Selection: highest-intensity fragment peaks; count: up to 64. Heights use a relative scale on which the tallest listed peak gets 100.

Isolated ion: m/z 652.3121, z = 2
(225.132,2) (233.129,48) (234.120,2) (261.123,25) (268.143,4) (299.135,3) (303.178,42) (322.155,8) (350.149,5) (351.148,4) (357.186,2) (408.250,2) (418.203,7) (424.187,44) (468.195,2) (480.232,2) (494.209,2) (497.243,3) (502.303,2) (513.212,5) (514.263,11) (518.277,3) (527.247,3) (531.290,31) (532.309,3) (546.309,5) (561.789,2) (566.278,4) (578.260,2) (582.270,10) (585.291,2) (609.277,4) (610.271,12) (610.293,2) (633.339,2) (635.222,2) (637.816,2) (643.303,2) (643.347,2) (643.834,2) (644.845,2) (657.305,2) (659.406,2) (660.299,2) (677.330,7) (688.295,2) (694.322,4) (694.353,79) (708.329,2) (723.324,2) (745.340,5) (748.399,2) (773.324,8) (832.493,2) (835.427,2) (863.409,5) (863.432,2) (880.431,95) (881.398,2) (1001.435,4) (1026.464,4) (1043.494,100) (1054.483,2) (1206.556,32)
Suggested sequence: PYYWYLDQR - 99%
Modified residues: none
Formula: C64H82N14O16
Monoisotopic mass: 1302.6033 Da
Mass error: +4.8 ppm
Neutral mass: 1302.610 Da
Order not shown by the fragments: Q8-R9
Ion assignments:
(225.132,2)(n/a) (233.129,48)(a2) (234.120,2)(n/a) (261.123,25)(b2) (268.143,4)(n/a) (299.135,3)(n/a) (303.178,42)(y2) (322.155,8)(int(YW-CO)) (350.149,5)(int(YW)) (351.148,4)(n/a) (357.186,2)(n/a) (408.250,2)(n/a) (418.203,7)(y3) (424.187,44)(b3) (468.195,2)(n/a) (480.232,2)(n/a) (494.209,2)(n/a) (497.243,3)(n/a) (502.303,2)(n/a) (513.212,5)(int(YYW)) (514.263,11)(y4-NH3) (518.277,3)(n/a) (527.247,3)(n/a) (531.290,31)(y4) (532.309,3)(n/a) (546.309,5)(n/a) (561.789,2)(n/a) (566.278,4)(n/a) (578.260,2)(int(WYLD)) (582.270,10)(a4) (585.291,2)(n/a) (609.277,4)(n/a) (610.271,12)(b4) (610.293,2)(n/a) (633.339,2)(n/a) (635.222,2)(n/a) (637.816,2)(n/a) (643.303,2)(precursor-H2O++) (643.347,2)(n/a) (643.834,2)(n/a) (644.845,2)(n/a) (657.305,2)(n/a) (659.406,2)(n/a) (660.299,2)(n/a) (677.330,7)(y5-NH3) (688.295,2)(n/a) (694.322,4)(n/a) (694.353,79)(y5) (708.329,2)(n/a) (723.324,2)(n/a) (745.340,5)(n/a) (748.399,2)(n/a) (773.324,8)(b5) (832.493,2)(n/a) (835.427,2)(n/a) (863.409,5)(y6-NH3) (863.432,2)(n/a) (880.431,95)(y6) (881.398,2)(n/a) (1001.435,4)(b7) (1026.464,4)(y7-NH3) (1043.494,100)(y7) (1054.483,2)(n/a) (1206.556,32)(y8)

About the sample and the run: Species of origin: Adineta vaga. Experimental condition: material: whole animal soluble protein extract. The peptides result from digestion with trypsin. Mass spectrometer: timsTOF Pro.